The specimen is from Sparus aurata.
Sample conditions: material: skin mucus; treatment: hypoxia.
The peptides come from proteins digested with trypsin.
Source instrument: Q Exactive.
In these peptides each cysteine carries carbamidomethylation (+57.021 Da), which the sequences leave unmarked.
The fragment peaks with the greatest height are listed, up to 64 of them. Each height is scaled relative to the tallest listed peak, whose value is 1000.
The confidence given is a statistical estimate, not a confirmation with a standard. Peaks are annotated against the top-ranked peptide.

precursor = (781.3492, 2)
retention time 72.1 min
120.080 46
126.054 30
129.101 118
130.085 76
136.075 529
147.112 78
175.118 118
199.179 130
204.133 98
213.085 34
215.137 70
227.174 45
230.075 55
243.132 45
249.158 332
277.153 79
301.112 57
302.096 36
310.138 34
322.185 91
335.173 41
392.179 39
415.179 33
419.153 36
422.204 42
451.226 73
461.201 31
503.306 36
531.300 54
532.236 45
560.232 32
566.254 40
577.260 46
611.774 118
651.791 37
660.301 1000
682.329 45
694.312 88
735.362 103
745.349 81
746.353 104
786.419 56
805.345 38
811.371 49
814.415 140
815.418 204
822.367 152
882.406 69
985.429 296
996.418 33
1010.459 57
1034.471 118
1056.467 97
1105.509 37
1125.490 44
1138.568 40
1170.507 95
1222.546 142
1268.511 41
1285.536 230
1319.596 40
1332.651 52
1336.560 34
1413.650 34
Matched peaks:
Imm-F	120.08
Imm-Y	136.08
y1	175.12
a2	249.16
b2	277.15
DNA internal	301.11
y2	322.19
b3	392.18
y3	451.23
b5-17	560.23
y4	566.25
b5	577.26
y5	694.31
y6-17	805.35
y6	822.37
y7	985.43
y8	1056.47
y9	1170.51
y10-17	1268.51
y10	1285.54
Sequences that fit: {"YLDNAYQQDEFR": "99%"}
PTMs: none; Elemental formula: C69H96N18O24; Theoretical neutral mass: 1560.6845 Da; Precursor error: -0.4 ppm; Backbone bonds with an ion: 10 of 11; Protein: Chloride intracellular channel protein 2 (CLIC3, A0A671W8S0); Protein positions: 206-217; Organism: Sparus aurata; Measured neutral mass: 1560.684 Da